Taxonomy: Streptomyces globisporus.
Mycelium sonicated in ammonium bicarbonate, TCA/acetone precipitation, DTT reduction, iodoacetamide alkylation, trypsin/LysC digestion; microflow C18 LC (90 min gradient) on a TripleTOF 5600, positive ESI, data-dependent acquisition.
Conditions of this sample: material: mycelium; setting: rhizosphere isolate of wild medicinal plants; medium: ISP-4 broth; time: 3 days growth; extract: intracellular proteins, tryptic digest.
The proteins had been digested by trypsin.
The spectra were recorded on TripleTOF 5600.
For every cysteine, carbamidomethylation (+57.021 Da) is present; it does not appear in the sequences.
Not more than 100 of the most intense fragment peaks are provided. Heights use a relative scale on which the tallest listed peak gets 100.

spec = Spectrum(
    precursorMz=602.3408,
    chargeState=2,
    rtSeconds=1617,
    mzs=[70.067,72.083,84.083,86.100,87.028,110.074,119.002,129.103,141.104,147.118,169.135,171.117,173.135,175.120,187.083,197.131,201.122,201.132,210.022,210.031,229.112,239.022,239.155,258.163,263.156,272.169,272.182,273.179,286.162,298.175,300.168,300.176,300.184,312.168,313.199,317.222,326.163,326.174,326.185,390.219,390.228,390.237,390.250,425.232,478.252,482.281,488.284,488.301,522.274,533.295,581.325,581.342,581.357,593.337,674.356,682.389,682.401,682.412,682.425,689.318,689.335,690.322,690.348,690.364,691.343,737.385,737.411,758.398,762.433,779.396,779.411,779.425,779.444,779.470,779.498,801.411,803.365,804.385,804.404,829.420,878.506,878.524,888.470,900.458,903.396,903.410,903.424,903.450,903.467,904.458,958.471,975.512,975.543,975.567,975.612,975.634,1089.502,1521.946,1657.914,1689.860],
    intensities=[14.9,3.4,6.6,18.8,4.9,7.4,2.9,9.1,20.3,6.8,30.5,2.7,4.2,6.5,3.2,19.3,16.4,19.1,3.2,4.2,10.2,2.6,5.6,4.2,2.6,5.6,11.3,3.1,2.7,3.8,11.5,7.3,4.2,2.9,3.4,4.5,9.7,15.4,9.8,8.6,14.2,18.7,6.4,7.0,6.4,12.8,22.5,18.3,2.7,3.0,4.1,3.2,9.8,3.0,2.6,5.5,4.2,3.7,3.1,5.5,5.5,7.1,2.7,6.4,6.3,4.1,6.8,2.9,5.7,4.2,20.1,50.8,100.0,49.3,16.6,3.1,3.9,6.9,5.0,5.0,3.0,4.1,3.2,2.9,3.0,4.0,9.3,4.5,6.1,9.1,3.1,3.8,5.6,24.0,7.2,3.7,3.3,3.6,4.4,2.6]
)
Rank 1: DLPVPTVIGHR
Conf.: near certain, 99%
Elemental formula: C54H90N16O15 | Calculated monoisotopic mass: 1202.6772 Da | Explained intensity: 30% | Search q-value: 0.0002 | Residues the ladder does not order: D1-L2, I8-H10
Assigned peaks: 70.067 -> immonium P | 72.083 -> immonium V | 110.074 -> immonium H | 175.120 -> y1 | 201.122 -> a2 | 298.175 -> a3 | 326.174 -> b3 | 390.228 -> y7²⁺ | 425.232 -> b4 | 482.281 -> y4 | 488.284 -> y9²⁺ | 581.357 -> y5 | 593.337 -> precursor-H2O²⁺ | 682.401 -> y6 | 762.433 -> y7-NH3 | 779.444 -> y7 | 878.524 -> y8 | 975.567 -> y9